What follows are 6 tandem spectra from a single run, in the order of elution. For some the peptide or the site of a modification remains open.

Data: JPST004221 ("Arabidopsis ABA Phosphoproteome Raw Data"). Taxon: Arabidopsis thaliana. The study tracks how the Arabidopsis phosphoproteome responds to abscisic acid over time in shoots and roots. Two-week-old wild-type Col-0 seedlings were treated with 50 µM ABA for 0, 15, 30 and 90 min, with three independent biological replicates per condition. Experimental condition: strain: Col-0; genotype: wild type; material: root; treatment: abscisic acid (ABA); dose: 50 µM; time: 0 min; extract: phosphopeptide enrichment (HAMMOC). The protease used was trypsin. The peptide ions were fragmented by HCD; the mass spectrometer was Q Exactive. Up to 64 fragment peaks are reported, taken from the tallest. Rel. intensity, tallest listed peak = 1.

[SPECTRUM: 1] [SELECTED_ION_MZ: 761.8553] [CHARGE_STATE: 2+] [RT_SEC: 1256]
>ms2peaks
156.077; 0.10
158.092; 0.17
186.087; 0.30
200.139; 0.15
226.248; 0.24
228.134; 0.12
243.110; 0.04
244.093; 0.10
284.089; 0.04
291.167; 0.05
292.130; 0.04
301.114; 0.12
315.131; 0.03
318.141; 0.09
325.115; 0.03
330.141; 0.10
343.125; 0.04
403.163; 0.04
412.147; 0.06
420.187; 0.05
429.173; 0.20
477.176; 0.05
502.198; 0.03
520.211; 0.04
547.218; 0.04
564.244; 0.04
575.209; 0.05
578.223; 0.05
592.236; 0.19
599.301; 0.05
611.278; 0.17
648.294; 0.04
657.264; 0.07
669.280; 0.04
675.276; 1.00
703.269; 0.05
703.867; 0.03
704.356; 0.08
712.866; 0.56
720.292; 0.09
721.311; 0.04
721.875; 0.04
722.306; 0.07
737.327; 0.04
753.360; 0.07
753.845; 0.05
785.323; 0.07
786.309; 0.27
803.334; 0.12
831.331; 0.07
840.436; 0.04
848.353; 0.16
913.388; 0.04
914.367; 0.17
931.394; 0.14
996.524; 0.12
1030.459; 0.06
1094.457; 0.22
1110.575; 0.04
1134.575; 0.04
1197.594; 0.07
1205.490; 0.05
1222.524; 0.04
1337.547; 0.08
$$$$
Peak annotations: a2+ at 200.139; b2+ at 228.134; y3+ at 291.167; y12-H3PO4++ at 599.301; y12++ at 648.294; prec-H3PO4++ at 712.866; b8+ at 840.436; y10-H3PO4+ at 996.524; y11-H3PO4+ at 1110.575; b11-H3PO4+ at 1134.575; y12-H3PO4+ at 1197.594
Peptide call: NLSNPSARPNT[+79.9663]GSK
Confidence: 60%
Other candidates: NLSNPSARPNTGS[+79.9663]K, 20%; NLSNPS[+79.9663]ARPNTGSK, 10%
Same sequence; the site is what is uncertain.

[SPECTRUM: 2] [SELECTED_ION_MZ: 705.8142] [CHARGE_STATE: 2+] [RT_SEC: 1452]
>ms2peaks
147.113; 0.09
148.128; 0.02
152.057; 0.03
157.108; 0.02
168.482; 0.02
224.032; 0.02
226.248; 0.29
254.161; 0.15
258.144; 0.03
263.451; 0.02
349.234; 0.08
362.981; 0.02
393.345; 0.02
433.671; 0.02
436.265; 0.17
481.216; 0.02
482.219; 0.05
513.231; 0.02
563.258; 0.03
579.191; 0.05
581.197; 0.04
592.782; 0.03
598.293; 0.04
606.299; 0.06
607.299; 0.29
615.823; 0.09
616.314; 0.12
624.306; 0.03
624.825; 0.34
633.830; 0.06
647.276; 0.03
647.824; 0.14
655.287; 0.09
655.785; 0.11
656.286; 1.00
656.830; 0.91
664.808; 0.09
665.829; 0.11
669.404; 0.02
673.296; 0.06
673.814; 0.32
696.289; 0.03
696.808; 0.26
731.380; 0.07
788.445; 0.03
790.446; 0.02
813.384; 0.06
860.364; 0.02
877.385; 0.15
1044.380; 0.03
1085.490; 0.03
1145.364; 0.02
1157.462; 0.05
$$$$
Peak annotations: y1-H2O+ at 157.108; b2+ at 254.161; b3-H2O+ at 349.234; b4-H3PO4+ at 436.265; prec-H3PO4++ at 656.830; prec-CH4SO++ at 673.814; prec-H2O++ at 696.808; y8-CH4SO+ at 813.384; y8-NH3+ at 860.364; y8+ at 877.385; y9+ at 1044.380; y10+ at 1157.462
Peptide call: RPLS[+79.9663]PESM[+15.9949]AGNR
Confidence: 90%

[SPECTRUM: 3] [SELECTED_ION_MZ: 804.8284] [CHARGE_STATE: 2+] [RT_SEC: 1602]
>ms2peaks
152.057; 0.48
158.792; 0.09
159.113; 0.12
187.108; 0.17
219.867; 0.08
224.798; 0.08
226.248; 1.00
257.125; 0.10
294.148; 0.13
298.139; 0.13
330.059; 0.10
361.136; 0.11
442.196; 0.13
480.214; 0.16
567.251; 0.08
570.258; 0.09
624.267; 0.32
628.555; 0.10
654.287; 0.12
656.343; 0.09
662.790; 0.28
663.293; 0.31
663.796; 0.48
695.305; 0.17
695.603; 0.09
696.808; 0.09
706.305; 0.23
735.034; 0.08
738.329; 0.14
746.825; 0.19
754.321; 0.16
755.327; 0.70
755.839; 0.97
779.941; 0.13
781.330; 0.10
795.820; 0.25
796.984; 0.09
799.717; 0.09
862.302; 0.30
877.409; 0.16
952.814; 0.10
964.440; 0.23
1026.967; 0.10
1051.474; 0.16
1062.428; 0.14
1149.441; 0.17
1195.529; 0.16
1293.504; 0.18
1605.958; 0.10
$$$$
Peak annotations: a2+ at 159.113; b2+ at 187.108; y2+ at 294.148; b3-H2O+ at 298.139; int(SEGS) at 361.136; b5-H2O+ at 442.196; y4+ at 480.214; y5+ at 567.251; y6+ at 624.267; y14-H3PO4++ at 662.790; y14-H3PO4++ M+1 at 663.293; y14-H3PO4++ M+2 at 663.796; y7+ at 695.305; y15-H3PO4++ at 706.305; prec-H3PO4++ at 755.839; prec-H2O++ at 795.820; y8+ at 862.302; y9-H3PO4+ at 877.409; y10-H3PO4+ at 964.440; y11-H3PO4+ at 1051.474; y10+ at 1062.428; y11+ at 1149.441; y13-H3PO4+ at 1195.529; y13+ at 1293.504
Peptide call: VSEGSSSLS[+79.9663]AGSGEM[+15.9949]K
Confidence: 99%

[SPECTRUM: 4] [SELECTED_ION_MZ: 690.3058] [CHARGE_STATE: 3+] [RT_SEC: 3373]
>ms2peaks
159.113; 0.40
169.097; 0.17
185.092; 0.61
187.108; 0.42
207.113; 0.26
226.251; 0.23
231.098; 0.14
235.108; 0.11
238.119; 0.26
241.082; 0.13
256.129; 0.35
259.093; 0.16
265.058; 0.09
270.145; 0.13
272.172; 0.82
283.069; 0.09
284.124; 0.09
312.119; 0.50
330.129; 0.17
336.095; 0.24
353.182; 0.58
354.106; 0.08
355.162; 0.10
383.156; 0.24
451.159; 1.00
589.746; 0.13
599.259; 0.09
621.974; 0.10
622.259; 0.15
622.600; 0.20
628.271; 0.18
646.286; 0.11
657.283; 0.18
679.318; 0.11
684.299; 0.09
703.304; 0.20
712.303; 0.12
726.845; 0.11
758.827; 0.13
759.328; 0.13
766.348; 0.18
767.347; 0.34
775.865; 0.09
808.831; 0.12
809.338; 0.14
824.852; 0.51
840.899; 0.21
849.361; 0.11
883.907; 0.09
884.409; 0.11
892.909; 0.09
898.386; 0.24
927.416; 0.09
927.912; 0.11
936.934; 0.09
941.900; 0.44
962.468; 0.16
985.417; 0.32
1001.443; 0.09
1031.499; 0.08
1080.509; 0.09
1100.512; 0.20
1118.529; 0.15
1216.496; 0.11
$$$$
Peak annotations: a2+ at 159.113; b2-H2O+ at 169.097; b2+ at 187.108; b3-H2O+ at 256.129; y2+ at 272.172; int(EEA-H2O) at 312.119; int(EEA) at 330.129; int(VSS[+79.9663]-H2O) at 336.095; int(VSS[+79.9663]) at 354.106; int(VSS[+79.9663]P) at 451.159; y10++ at 589.746; y15+++ at 599.259; y16+++ at 628.271; y11++ at 646.286; y17+++ at 657.283; prec-H2O+++ at 684.299; y12++ at 703.304; y6+ at 712.303; y13-NH3++ at 758.827; y13-NH3++ M+1 at 759.328; y14-H3PO4++ at 775.865; y14++ at 824.852; y7+ at 849.361; y16-H3PO4++ at 892.909; y15++ at 898.386; y16++ at 941.900; y17++ at 985.417; y10-H3PO4+ at 1080.509
Peptide call: VSSFDQNIEEAHSVSS[+79.9663]PR
Confidence: 80%
Other candidates: VSSFDQNIEEAHSVS[+79.9663]SPR, 10%; VSSFDQNIEEAHS[+79.9663]VSSPR, 10%
Same sequence; the site is what is uncertain.

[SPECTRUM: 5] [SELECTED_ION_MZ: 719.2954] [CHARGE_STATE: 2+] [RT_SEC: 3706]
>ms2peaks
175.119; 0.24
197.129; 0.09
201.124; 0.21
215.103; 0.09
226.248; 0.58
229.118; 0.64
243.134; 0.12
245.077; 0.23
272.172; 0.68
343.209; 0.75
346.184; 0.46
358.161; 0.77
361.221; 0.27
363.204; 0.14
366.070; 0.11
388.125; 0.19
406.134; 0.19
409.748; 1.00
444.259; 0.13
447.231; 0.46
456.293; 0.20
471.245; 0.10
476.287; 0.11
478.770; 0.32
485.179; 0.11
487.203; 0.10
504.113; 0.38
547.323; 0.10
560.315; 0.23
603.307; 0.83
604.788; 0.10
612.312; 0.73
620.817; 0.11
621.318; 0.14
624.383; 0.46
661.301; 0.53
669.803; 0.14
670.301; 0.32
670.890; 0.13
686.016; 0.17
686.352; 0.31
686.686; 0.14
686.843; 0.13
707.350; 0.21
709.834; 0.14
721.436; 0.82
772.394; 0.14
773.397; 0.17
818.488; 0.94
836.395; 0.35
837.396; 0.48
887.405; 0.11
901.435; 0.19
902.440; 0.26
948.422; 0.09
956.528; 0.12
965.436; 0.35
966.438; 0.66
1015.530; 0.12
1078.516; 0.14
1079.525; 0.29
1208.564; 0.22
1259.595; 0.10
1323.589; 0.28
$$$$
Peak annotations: y1+ at 175.119; y2+ at 272.172; y3+ at 343.209; y7++ at 361.221; int(PPPA) at 363.204; b3+ at 366.070; y8++ at 409.748; y9-H3PO4++ at 444.259; y4+ at 456.293; int(PPPAL) at 476.287; int(PPPALA) at 547.323; y6+ at 624.383; prec-H3PO4++ at 670.301; y7+ at 721.436; y8+ at 818.488
Peptide call: [-17.0265]-QS[+79.9663]SSS[+79.9663]PPPALAPR
Confidence: 70%
Other candidates: [-17.0265]-QSS[+79.9663]SS[+79.9663]PPPALAPR, 15%; [-17.0265]-QSSS[+79.9663]S[+79.9663]PPPALAPR, 10%
Same sequence; the site is what is uncertain.
Probable second peptide in the scan: IDELEEM[+15.9949]LTGNR (2+, m/z 718.34): b2+ at 229.118; y3+ at 346.184; b3+ at 358.161; y4+ at 447.231; b4+ at 471.245; y5+ at 560.315; y6+ at 707.350; y7+ at 836.395; y8+ at 965.436; y9+ at 1078.516

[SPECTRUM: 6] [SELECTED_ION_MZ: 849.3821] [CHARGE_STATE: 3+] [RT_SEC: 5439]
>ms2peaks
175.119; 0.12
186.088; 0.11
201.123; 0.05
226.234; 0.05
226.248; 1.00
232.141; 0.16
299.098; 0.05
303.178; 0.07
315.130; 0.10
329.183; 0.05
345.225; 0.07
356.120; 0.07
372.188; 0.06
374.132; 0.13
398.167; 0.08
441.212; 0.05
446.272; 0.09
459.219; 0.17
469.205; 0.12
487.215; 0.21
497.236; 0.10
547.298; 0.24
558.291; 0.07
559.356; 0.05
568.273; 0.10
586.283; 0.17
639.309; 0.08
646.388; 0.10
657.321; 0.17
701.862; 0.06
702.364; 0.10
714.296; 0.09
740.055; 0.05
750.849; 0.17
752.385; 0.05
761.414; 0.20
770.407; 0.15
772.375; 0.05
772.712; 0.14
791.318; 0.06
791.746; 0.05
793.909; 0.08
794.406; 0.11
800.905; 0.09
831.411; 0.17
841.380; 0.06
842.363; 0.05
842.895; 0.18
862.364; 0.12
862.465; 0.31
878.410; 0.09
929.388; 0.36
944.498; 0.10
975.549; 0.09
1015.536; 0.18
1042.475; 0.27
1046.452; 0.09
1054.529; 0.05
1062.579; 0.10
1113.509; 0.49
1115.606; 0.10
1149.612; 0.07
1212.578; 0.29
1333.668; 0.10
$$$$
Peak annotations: y1+ at 175.119; b2+ at 186.088; b3+ at 315.130; y3+ at 345.225; b4-H2O+ at 398.167; y4+ at 446.272; b5-H2O+ at 497.236; y5+ at 559.356; y6+ at 646.388; y14-H3PO4++ at 701.862; y14++ at 750.849; y7+ at 761.414; b7+ at 791.318; y16-H3PO4++ at 793.909; y16-H3PO4++ M+1 at 794.406; y16++ at 842.895; b8+ at 862.364; y8+ at 862.465; y17++ at 878.410; y9+ at 975.549; b10+ at 1046.452; y10+ at 1062.579; y11+ at 1149.612
Peptide call: NAETVEM[+15.9949]APSPS[+79.9663]SSSLTDSLTAVR
Confidence: 50%
Other candidates: NAETVEM[+15.9949]APSPSS[+79.9663]SSLTDSLTAVR, 45%
Same sequence; the site is what is uncertain.